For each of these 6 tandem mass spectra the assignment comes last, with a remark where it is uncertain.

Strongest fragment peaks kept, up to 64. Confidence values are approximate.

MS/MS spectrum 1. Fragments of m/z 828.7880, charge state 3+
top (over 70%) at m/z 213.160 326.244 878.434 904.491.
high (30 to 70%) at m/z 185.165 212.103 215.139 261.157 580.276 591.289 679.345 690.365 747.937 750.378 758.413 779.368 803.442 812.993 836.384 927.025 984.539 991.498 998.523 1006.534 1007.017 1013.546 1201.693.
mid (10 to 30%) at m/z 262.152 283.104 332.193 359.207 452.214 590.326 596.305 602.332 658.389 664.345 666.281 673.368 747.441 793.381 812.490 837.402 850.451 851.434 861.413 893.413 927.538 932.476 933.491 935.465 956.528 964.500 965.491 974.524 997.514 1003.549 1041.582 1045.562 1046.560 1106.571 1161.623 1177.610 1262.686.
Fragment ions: 185.165 [a2] | 213.160 [b2] | 261.157 [y2] | 326.244 [b3] | 332.193 [y3] | 452.214 [internal-PPAAD] | 580.276 [internal-PPAADQ] | 591.289 [y5] | 690.365 [y6] | 803.442 [y7] | 904.491 [y8] | 997.514 [y20-H2O++] | 1003.549 [y9] | 1006.534 [y20++] | 1161.623 [y11] | 1262.686 [y12]
First choice: VLIFPPAADQVATGTVTIVC[+57.0215]VANK
Confidence: 0.99
Chemical formula: C112H186N28O33S | Theoretical neutral mass: 2483.3458 Da | Mass error: -1.5 ppm | Share of listed intensity explained: 34% | Measured neutral mass: 2483.342 Da | Order not shown by the fragments: V1-L2, P5-A12, G14-T15, C20-V21, N23-K24

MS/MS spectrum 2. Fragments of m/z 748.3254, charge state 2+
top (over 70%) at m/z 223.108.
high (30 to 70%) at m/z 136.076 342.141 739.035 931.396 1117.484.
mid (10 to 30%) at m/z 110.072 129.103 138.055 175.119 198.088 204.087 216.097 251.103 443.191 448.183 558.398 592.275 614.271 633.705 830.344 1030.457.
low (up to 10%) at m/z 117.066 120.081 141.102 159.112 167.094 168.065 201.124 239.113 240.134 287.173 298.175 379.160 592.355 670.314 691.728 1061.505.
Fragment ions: 110.072 [Imm-H] | 136.076 [Imm-Y] | 198.088 [internal-QS-H2O] | 201.124 [internal-VT] | 216.097 [internal-QS] | 223.108 [a2] | 239.113 [internal-TH] | 251.103 [b2] | 342.141 [y3] | 379.160 [b3] | 443.191 [y4] | 448.183 [b4-H2O] | 614.271 [y11-H2O++] | 670.314 [y6] | 830.344 [y7] | 931.396 [y8] | 1030.457 [y9] | 1117.484 [y10]
First choice: SYQSVTC[+57.0215]QVTHEG
Confidence: 0.99
Chemical formula: C61H94N18O24S | Theoretical neutral mass: 1494.6409 Da | Mass error: -3.1 ppm | Share of listed intensity explained: 65% | Measured neutral mass: 1494.636 Da | Order not shown by the fragments: S1-Y2, Q8-V9, H11-G13

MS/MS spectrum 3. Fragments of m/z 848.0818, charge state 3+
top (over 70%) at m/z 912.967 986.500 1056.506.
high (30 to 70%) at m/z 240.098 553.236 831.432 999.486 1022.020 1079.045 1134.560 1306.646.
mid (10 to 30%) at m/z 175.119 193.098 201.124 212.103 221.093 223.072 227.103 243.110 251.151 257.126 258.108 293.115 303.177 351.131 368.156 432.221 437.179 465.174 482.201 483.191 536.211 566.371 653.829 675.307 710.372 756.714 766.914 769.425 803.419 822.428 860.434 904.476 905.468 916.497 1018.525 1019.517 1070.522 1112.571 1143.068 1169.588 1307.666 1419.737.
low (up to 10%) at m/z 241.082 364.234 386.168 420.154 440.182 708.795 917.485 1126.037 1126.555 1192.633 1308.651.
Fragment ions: 175.119 [y1] | 212.103 [internal-PN] | 240.098 [b2-H2O] | 241.082 [b2-NH3] | 243.110 [internal-QN] | 257.126 [internal-QQ] | 258.108 [b2] | 293.115 [internal-YE] | 303.177 [y2] | 368.156 [b3-H2O] | 386.168 [b3] | 432.221 [y3] | 440.182 [internal-FYE] | 482.201 [b4-H2O] | 553.236 [b5-H2O] | 653.829 [y10++] | 675.307 [y5] | 710.372 [y11++] | 766.914 [y12++] | 822.428 [y13-H2O++] | 831.432 [y13++] | 912.967 [y14++] | 986.500 [y15++] | 999.486 [y8] | 1022.020 [y16++] | 1070.522 [y17-NH3++] | 1079.045 [y17++] | 1112.571 [y9] | 1134.560 [y18-NH3++] | 1143.068 [y18++] | 1306.646 [y10] | 1419.737 [y11]
First choice: EQQNAFYEILH[+57.0215]LPNLNEEQR
Confidence: 0.70
Measured neutral mass: 2541.224 Da

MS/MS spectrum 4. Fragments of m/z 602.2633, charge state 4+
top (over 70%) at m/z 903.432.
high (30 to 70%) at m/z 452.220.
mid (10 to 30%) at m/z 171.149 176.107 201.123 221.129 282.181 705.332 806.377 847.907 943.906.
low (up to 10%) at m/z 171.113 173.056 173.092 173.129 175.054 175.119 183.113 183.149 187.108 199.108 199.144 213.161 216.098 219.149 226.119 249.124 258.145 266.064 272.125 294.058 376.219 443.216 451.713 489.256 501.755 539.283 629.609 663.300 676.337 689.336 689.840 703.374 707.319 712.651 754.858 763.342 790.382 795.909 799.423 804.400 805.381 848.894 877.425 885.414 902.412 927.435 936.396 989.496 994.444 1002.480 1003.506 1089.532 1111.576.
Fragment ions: none made
First choice: unassigned
Measured neutral mass: 2405.024 Da

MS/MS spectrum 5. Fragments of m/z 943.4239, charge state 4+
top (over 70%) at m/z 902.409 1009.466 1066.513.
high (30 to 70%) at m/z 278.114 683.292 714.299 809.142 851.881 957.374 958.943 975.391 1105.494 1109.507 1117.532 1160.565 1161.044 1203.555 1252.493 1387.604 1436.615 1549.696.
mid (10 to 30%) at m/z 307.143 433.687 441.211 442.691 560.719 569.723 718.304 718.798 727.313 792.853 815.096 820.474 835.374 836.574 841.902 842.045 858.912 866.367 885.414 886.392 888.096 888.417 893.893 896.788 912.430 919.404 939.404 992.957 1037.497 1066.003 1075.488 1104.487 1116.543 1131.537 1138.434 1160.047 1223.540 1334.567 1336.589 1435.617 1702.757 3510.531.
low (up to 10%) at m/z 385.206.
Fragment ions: 278.114 [internal-YN] | 307.143 [y2] | 441.211 [b4] | 714.299 [b7] | 851.881 [y13++] | 885.414 [y6] | 893.893 [y14-NH3++] | 902.409 [y14++] | 957.374 [b9-H2O] | 958.943 [y15++] | 975.391 [b9] | 1009.466 [y16++] | 1066.003 [y17++] | 1109.507 [y8] | 1116.543 [y18++] | 1138.434 [b10] | 1160.047 [y19++] | 1203.555 [y20++] | 1223.540 [y9] | 1252.493 [b11] | 1702.757 [y13]
First choice: TPQNSADC[+57.0215]TYNLSSTLTLTSTQYNSHKE[+57.0215]YTC[+57.0215]K
Confidence: 0.40
Next best: TPQNSADC[+57.0215]TYNLSSTLTLTSTQYNSHK[+57.0215]EYTC[+57.0215]K (0.25)
The doubt is over which residue is modified.
Measured neutral mass: 3769.666 Da

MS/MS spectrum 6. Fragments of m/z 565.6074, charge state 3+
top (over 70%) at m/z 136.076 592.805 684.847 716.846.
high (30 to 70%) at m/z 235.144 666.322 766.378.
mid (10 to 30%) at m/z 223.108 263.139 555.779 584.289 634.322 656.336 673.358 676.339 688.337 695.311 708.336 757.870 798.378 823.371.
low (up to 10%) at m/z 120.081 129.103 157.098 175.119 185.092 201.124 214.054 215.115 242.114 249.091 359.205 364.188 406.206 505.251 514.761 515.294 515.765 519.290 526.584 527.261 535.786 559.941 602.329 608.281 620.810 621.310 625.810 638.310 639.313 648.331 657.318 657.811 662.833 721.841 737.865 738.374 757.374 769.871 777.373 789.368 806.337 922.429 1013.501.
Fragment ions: none made
First choice: unknown
Measured neutral mass: 1693.800 Da

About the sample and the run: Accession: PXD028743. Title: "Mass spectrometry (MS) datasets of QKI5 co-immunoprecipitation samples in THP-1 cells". Derived from Homo sapiens. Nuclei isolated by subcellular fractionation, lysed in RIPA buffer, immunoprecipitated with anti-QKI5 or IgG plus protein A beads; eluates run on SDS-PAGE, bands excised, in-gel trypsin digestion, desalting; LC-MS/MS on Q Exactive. Sample details: strain: THP-1; material: nuclear lysate; treatment: IgG control immunoprecipitation. Digestion protease: trypsin. Acquired on Q Exactive with HCD.